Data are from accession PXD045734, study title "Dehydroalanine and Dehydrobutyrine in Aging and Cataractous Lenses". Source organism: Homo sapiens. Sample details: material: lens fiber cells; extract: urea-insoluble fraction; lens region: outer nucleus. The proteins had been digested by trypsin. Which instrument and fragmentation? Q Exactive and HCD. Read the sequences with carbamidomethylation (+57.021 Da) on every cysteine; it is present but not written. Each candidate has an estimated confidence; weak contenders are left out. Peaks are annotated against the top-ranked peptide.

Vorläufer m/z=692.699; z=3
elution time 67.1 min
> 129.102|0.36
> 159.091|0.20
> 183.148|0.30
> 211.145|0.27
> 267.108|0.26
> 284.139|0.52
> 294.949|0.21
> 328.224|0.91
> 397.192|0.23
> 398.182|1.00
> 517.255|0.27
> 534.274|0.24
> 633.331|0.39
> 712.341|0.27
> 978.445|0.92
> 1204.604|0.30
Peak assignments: internal PWN at 398.182, b9 at 978.445, y3 at 328.224, internal PW at 284.139, b6 at 633.331, b11 at 1204.604, internal PI-CO at 183.148, internal PI at 211.145, b2 at 267.108, b5 at 534.274, b7++ at 397.192, immonium W at 159.091
Peptide call: HEPIGVCGQIIPWNFPLV (strong)
Mods: only the fixed ones; Calculated monoisotopic mass: 2075.0663 Da; Explained intensity: 83%; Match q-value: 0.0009; Protein match: Aldehyde dehydrogenase 1A1 (ALDH1A1, P00352); Species: Homo sapiens